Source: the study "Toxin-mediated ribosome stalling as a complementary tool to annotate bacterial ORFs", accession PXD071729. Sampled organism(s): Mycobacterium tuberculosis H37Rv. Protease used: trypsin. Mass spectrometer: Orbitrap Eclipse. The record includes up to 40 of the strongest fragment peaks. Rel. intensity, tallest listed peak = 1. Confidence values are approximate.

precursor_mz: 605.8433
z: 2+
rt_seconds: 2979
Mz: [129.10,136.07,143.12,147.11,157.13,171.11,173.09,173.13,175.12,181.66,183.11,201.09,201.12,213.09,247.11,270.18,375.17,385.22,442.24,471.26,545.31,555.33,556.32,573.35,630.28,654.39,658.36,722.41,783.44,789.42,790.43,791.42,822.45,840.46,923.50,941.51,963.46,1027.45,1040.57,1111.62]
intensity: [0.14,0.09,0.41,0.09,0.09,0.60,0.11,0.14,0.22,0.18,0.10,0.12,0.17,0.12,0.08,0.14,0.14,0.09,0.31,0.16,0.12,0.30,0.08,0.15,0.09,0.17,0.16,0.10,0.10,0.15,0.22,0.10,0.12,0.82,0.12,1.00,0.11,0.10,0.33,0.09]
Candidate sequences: {"VAVTGEVLGHTK": "99%"}
Theoretical neutral mass: 1209.6717 Da; Precursor error: +0.3 ppm; Intensity explained: 68%; Cleavages seen: 10 of 11; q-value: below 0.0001; Protein match: Large ribosomal subunit protein bL21 (rplU, P9WHC3); Protein positions: 58-69; Organism: Mycobacterium tuberculosis; Precursor neutral mass: 1209.672 Da; Order taken from the database: H10-T11
Annotated peaks: 129.10 y1-H2O+, 143.12 a2+, 147.11 y1+, 171.11 b2+, 173.13 internal VT-CO, 183.11 internal VT-H2O, 201.12 internal VT, 270.18 b3+, 385.22 y3+, 442.24 y4+, 471.26 y9++, 555.33 y5+, 654.39 y6+, 783.44 y7+, 822.45 y8-H2O+, 840.46 y8+, 923.50 y9-H2O+, 941.51 y9+, 1040.57 y10+, 1111.62 y11+